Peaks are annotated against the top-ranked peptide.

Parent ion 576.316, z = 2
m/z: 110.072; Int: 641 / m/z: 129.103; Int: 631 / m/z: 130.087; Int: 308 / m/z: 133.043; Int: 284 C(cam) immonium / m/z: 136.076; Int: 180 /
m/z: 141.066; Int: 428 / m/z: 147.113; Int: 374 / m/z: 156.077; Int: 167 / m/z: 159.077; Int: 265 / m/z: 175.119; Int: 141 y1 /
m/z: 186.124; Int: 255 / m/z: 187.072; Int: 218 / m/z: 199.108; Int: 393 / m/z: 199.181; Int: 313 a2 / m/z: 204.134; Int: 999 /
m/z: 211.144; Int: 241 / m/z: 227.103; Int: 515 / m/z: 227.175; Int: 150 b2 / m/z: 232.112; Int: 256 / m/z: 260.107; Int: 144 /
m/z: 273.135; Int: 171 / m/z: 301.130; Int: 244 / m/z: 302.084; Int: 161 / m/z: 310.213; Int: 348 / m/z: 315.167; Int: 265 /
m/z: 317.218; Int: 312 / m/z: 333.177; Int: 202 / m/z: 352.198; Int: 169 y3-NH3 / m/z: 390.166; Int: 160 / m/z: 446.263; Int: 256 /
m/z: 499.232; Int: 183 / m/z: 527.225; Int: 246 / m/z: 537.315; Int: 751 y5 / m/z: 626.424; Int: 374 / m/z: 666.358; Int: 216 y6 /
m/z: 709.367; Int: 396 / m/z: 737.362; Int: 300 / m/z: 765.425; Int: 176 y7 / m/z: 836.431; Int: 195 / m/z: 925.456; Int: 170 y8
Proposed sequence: LLC(cam)VEPAPPR, very strong, 99%
Molecular formula: C51H86N14O14S
Measured neutral mass: 1150.617 Da

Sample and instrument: Species listed for the study: Spodoptera frugiperda and Trichoplusia ni. The sample: strain: Sf21; material: cells; extract: tryptic peptides, high pH reversed-phase prefractionated; method: MaxQuant Andromeda peak list, HCD FTMS. Digestion protease: trypsin. The software merged each recognised isotope cluster into one peak at charge 1.